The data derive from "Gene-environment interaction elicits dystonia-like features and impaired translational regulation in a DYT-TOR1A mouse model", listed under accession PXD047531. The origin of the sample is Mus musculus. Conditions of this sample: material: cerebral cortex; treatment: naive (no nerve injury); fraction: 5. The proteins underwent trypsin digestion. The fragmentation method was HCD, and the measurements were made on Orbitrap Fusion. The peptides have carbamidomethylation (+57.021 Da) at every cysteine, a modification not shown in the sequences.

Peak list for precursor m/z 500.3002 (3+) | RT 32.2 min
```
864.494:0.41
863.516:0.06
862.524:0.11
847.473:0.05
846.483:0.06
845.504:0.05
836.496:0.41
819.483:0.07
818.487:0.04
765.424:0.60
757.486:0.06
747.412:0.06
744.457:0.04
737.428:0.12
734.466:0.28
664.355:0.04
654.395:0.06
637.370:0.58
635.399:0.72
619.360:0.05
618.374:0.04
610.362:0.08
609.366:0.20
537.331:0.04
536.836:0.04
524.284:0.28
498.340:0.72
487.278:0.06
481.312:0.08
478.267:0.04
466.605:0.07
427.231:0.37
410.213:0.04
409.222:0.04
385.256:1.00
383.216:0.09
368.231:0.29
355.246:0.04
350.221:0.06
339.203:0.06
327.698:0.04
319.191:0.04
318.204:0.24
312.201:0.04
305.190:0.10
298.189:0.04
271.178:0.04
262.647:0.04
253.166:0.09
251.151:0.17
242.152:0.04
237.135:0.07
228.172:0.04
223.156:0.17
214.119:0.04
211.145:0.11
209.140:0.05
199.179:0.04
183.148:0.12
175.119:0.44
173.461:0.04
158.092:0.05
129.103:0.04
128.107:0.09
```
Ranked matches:
#1 [+42.0106]-LRDPLQVHLPLR, probability 90%
Chemical formula: C68H115N21O17
Monoisotopic mass: 1497.8780 Da
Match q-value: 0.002
Species: Mus musculus
Measured neutral mass: 1497.879 Da
Peaks accounted for: 385.26 = y3, 498.34 = y4, 635.40 = y5, 765.42 = b6, 637.37 = b5, 175.12 = y1, 836.50 = a7, 864.49 = b7, 427.23 = b3, 368.23 = y3-NH3, 734.47 = y6, 524.28 = b4, 318.20 = y5^2, 223.16 = internal HL-CO, 251.15 = internal HL, 737.43 = a6, 183.15 = internal PL-CO, 211.15 = internal PL, 862.52 = y7, 128.11 = a1, 383.22 = b6^2, 481.31 = y4-NH3, 237.14 = internal VH, 339.20 = internal PLQ, 350.22 = internal VHL, 747.41 = b6-H2O, 846.48 = b7-H2O, 847.47 = b7-NH3, 619.36 = b5-H2O, 158.09 = y1-NH3, 845.50 = y7-NH3, 209.14 = internal VH-CO, 319.19 = b5^2, 262.65 = b4^2, 536.84 = y9^2, 271.18 = y2-NH3, 214.12 = b3^2, 242.15 = internal LQ, 312.20 = b2, 409.22 = b3-H2O, 618.37 = y5-NH3